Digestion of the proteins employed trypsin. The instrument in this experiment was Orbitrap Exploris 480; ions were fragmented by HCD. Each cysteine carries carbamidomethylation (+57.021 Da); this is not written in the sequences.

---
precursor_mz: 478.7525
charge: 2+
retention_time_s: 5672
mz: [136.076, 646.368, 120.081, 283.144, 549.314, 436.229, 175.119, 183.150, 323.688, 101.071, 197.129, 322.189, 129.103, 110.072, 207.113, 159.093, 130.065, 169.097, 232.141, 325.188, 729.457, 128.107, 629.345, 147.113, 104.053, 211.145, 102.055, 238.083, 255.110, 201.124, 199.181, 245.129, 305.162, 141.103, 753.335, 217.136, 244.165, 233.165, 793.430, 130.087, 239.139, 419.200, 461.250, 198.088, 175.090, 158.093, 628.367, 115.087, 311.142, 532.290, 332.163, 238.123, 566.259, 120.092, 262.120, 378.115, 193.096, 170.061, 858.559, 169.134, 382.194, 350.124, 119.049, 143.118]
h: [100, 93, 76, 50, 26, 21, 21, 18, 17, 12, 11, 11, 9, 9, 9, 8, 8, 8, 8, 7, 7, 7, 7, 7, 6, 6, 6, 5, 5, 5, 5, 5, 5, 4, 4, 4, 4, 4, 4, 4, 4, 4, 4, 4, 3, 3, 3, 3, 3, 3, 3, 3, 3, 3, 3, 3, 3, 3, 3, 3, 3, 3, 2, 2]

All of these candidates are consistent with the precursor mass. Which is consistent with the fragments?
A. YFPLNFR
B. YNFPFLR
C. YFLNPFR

The answer is A, YFPLNFR. How many b and y ions match? 8 for A, 2 for B and 6 for C.

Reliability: 0.99
Peak identities: immonium F at 120.08 | immonium Y at 136.08 | y1-NH3 at 158.09 | y1 at 175.12 | internal PL-CO at 183.15 | internal PL at 211.15 | internal FP-CO at 217.14 | internal FP at 245.13 | internal NF at 262.12 | a2 at 283.14 | y2-NH3 at 305.16 | b2 at 311.14 | y2 at 322.19 | y5++ at 323.69 | internal PLN at 325.19 | y3-NH3 at 419.20 | y3 at 436.23 | y4-NH3 at 532.29 | y4 at 549.31 | y5-NH3 at 629.35 | y5 at 646.37 | y6 at 793.43